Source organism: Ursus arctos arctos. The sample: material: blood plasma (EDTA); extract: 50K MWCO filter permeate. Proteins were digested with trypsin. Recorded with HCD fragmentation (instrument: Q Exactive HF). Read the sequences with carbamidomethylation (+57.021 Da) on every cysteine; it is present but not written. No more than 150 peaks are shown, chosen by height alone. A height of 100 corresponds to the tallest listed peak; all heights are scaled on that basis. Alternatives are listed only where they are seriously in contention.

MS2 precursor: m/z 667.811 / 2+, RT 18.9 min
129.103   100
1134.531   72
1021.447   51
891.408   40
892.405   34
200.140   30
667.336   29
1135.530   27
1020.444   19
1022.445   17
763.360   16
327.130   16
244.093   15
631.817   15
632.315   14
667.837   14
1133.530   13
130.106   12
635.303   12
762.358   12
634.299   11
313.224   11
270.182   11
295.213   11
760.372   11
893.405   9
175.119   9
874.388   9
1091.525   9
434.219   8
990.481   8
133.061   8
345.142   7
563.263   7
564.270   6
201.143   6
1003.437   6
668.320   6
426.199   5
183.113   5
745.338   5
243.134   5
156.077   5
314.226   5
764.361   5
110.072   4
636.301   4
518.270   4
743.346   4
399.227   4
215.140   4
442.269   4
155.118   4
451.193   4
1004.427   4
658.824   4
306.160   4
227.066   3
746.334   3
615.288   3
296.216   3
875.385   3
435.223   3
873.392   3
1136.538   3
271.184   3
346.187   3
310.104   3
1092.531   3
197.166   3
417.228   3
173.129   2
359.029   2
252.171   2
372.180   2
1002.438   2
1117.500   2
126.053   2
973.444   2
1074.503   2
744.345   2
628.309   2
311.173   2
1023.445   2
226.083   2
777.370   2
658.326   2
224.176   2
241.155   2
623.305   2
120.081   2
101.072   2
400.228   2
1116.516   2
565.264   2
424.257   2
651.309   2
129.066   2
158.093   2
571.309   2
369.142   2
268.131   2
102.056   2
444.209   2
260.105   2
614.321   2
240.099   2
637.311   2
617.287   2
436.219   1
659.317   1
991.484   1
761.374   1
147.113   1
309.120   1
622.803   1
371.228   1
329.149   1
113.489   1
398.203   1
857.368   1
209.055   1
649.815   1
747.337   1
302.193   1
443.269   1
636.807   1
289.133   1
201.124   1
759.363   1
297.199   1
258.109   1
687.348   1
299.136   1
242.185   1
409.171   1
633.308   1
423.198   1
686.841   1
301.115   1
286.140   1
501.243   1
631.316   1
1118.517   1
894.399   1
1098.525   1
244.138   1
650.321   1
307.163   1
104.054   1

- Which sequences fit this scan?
  1. DQTVMQNTAGRN, 0.99

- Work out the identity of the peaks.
  133.061 (y1), 346.187 (y3), 518.270 (y5), 760.372 (y7), 891.408 (y8), 990.481 (y9), 1091.525 (y10), 244.093 (b2), 345.142 (b3), 444.209 (b4), 501.243 (y5-NH3), 615.288 (y6-NH3), 743.346 (y7-NH3), 372.180 (y7-NH3++), 874.388 (y8-NH3), 1074.503 (y10-NH3), 226.083 (b2-H2O), 227.066 (b2-NH3), 327.130 (b3-H2O), 426.199 (b4-H2O), 101.072 (immonium Q), 104.054 (immonium M), 744.345 (y7-NH3 isotope), 761.374 (y7 isotope), 875.385 (y8-NH3 isotope), 892.405 (y8 isotope), 893.405 (y8 2nd isotope), 991.484 (y9 isotope), 1092.531 (y10 isotope)

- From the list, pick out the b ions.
  b2, b3 and b4.